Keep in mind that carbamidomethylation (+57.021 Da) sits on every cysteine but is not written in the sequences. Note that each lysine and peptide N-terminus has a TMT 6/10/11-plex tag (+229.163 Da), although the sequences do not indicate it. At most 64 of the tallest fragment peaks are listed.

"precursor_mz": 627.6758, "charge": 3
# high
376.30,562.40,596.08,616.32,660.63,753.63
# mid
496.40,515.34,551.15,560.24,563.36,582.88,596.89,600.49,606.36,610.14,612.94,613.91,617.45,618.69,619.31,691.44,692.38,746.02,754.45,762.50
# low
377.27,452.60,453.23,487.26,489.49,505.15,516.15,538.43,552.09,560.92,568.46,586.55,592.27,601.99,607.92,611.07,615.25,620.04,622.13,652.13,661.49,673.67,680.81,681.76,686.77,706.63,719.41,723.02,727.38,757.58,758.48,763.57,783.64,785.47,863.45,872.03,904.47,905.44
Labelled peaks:
mz,ion
376.30,y(1) +K
562.40,y(2) +W
691.44,y(3) +E
762.50,y(4) +A
489.49,y(6)++ +SQ
719.41,y(10)++
515.34,b(3) +DVA
757.58,b(5) +IE
904.47,b(6) +F
496.40,b(7)++ +S
560.24,b(8)++ +Q
596.08,b(9)++ +A
660.63,b(10)++ +E
753.63,b(11)++ +W
377.27,y(1) isotope
516.15,b(3) isotope
563.36,y(2) isotope
692.38,y(3) isotope
758.48,b(5) isotope
763.57,y(4) isotope
Proposed sequence: DVAIEFSQAEWK - very strong
PTMs: only the fixed ones; Formula: C81[13C]8H135N17[15N]2O25; Calculated mass: 1880.0086 Da; Precursor error: -1.6 ppm; Backbone bonds with an ion: 9 of 11; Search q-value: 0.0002; Taxon: Homo sapiens; Neutral mass: 1880.006 Da; Residues the ladder does not order: D1-V2, I4-E5

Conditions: The biological material was derived from Homo sapiens. Enzyme: trypsin. Instrument: Orbitrap Fusion Lumos; fragmentation: CID. Fragment m/z values are accurate only to about 0.5.